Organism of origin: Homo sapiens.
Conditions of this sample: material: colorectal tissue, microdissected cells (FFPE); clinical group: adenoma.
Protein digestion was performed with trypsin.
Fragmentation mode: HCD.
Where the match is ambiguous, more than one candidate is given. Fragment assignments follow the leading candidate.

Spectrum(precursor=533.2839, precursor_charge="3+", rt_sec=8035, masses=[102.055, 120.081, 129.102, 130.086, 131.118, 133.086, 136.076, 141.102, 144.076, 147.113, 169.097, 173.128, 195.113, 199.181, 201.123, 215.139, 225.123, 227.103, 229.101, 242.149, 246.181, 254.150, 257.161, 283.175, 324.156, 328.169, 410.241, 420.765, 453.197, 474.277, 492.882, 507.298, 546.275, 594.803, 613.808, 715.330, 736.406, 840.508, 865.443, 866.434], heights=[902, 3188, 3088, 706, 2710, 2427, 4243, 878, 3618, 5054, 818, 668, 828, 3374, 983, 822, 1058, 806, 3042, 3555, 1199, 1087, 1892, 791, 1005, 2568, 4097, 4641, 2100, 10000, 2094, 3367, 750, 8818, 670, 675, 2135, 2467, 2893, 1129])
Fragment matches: y1 +K = 147.113, y2 +V = 246.181, y4 +PM = 474.277, y6 +YV = 736.406, y7 +E = 865.443, y9 2+ +PE = 546.275, y10 2+ +P = 594.803, b2 +IQ = 242.149, b4 +PA = 410.241, b5 +P = 507.298, y1-H2O = 129.102, y1-NH3 = 130.086, b2-NH3 = 225.123, int PA-CO = 141.102, int PA = 169.097, int PP = 195.113, int PE = 227.103, int PM = 229.101, int PPE = 324.156, int VPM = 328.169, int PPEE = 453.197, int PPEEYV = 715.330, immonium E = 102.055, immonium Y = 136.076
Leading candidate: IQPAPPEEYVPMVK
How sure: 0.99
Chemical formula: C74H116N16O21S
Theoretical neutral mass: 1596.8222 Da
Precursor mass error: +4.8 ppm
Cleavages seen: 8 of 13
Species: Homo sapiens
Neutral mass: 1596.830 Da